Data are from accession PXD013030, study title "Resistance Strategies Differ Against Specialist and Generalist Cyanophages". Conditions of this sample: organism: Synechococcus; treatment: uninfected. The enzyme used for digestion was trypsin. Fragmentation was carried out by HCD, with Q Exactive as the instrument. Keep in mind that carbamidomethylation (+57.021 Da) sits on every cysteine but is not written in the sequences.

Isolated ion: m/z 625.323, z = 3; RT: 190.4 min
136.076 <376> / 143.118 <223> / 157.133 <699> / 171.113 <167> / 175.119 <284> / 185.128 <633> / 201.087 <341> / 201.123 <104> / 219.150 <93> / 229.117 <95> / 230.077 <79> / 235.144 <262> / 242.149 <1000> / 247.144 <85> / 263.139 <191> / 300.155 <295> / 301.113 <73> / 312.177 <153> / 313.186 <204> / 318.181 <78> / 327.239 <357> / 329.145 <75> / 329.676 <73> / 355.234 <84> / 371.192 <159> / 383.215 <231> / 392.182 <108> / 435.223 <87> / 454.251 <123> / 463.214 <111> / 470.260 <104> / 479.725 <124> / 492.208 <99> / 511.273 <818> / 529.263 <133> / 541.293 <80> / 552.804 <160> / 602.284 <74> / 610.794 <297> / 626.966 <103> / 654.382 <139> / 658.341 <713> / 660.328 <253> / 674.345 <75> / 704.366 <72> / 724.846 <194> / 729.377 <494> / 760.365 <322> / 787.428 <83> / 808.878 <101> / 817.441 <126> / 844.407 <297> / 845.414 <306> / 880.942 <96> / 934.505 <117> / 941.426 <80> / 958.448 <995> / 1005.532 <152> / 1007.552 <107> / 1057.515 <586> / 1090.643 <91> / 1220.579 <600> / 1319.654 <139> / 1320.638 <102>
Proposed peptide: LAGLAEVYVNDAFGAAHR
Reliability: very high
Alternatives: none in contention
Elemental formula: C84H128N24O25
Theoretical neutral mass: 1872.9482 Da
Explained intensity: 88%
Measured neutral mass: 1872.947 Da
Stretches of unproven order: none
Fragment matches: 175.12 -> y1; 312.18 -> y2; 383.22 -> y3; 454.25 -> y4; 511.27 -> y5; 658.34 -> y6; 329.68 -> y6^2; 729.38 -> y7; 844.41 -> y8; 958.45 -> y9; 479.73 -> y9^2; 1057.52 -> y10; 529.26 -> y10^2; 1220.58 -> y11; 610.79 -> y11^2; 1319.65 -> y12; 660.33 -> y12^2; 724.85 -> y13^2; 760.37 -> y14^2; 845.41 -> y16^2; 880.94 -> y17^2; 185.13 -> b2; 242.15 -> b3; 355.23 -> b4; 654.38 -> b7; 817.44 -> b8; 941.43 -> y9-NH3; 602.28 -> y11-NH3^2; 157.13 -> a2; 327.24 -> a4; 143.12 -> internal GL-CO; 171.11 -> internal GL; 201.09 -> internal AE; 201.12 -> internal EV-CO; 229.12 -> internal EV; 230.08 -> internal ND; 235.14 -> internal VY-CO; 263.14 -> internal VY; 300.16 -> internal AEV; 301.11 -> internal NDA; 313.19 -> internal AGLA; 329.15 -> internal VND; 371.19 -> internal GLAE; 392.18 -> internal EVY; 492.21 -> internal YVND; 136.08 -> imm. Y